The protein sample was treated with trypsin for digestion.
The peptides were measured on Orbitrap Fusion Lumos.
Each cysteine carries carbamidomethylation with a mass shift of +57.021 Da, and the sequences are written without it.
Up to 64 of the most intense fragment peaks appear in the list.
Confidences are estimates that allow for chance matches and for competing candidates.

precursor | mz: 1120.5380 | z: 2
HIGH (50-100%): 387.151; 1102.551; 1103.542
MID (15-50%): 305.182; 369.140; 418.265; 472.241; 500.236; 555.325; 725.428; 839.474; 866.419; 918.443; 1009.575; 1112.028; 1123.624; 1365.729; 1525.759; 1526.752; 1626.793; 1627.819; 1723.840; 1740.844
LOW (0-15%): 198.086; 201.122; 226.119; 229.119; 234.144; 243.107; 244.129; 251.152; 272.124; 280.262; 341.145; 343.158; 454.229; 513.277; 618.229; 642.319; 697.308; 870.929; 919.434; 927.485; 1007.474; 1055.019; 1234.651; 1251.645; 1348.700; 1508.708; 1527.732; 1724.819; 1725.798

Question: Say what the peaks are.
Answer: y2 at 234.144, y3 at 305.182, y4 at 418.265, y5 at 555.325, y7 at 725.428, y8 at 839.474, y10 at 1009.575, y11 at 1123.624, y13 at 1365.729, y14 at 1525.759, y15 at 1626.793, y16 at 1740.844, y16++ at 870.929, b3 at 272.124, b4 at 387.151, b5 at 500.236, y12-NH3 at 1234.651, y13-NH3 at 1348.700, y14-NH3 at 1508.708, y16-NH3 at 1723.840, b4-H2O at 369.140, b7-H2O at 697.308, a3 at 244.129, a5 at 472.241, p-NH3++ at 1112.028, int(DI-CO) at 201.122, int(DI) at 229.119, int(NQ) at 243.107, int(LH) at 251.152, int(DIN) at 343.158, y14 isotope at 1526.752

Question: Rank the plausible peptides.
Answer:
* N(+0.98)GVDINTCNQNGLNGLHLASK [0.95]

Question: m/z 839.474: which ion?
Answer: Peak m/z 839.474 -> y8: the last 8 residues (NGLHLASK), charge 1+.

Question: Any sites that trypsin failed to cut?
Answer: No.

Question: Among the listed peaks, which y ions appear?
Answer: y2, y3, y4, y5, y7, y8, y10, y11, y13, y14, y15 and y16.

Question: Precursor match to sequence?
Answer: Against the calculated m/z of 1120.5398, the error is -1.6 ppm.